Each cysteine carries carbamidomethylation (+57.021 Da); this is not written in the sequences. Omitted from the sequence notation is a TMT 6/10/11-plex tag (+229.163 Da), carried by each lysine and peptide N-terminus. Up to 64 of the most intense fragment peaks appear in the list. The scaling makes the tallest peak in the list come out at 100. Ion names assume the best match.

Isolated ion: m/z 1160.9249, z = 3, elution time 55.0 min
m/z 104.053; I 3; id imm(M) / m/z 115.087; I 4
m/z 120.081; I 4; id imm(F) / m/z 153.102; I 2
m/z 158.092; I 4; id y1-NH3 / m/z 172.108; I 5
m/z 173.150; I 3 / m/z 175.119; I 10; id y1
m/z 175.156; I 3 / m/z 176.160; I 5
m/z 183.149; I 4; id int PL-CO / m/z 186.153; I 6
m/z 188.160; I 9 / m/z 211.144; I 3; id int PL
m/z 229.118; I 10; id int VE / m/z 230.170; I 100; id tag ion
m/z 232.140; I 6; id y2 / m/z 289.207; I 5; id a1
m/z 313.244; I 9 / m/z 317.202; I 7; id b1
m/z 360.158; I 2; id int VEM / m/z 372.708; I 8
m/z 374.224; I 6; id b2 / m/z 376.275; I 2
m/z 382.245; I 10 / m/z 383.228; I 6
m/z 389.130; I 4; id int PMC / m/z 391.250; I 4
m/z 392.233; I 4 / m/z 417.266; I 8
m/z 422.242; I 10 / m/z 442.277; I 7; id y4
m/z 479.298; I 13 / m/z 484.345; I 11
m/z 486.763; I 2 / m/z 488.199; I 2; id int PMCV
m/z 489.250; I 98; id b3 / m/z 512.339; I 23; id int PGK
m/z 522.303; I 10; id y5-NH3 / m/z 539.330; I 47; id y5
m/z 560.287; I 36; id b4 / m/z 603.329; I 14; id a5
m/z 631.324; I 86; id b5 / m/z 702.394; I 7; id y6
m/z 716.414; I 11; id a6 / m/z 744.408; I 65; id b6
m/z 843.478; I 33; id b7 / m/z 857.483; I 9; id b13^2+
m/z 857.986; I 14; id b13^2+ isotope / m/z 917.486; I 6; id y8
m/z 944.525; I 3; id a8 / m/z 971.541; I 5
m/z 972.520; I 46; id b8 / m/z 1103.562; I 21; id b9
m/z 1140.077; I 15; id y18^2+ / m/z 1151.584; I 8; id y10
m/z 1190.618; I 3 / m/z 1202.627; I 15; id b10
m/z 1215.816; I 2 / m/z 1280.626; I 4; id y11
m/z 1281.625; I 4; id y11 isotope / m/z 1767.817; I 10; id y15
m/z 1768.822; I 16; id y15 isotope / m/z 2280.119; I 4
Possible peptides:
1. SGDAAIVEMVPGKPMCVESFSQYPPLGR [99%]
Mods: only the fixed ones
Explained intensity: 85%
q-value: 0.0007
Organism: Mus musculus

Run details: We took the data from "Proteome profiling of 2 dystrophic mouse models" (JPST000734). The sample comes from Mus musculus. Sample details: strain: C57BL/6 background; material: tibialis anterior muscle; health: mixed: healthy and Duchenne muscular dystrophy models; multiplexed genotypes: wild type, mdx, mdx52 (3 mice each); fraction: IEF fraction 59. Proteolysis: trypsin. Acquisition details: instrument Q Exactive, fragmentation HCD.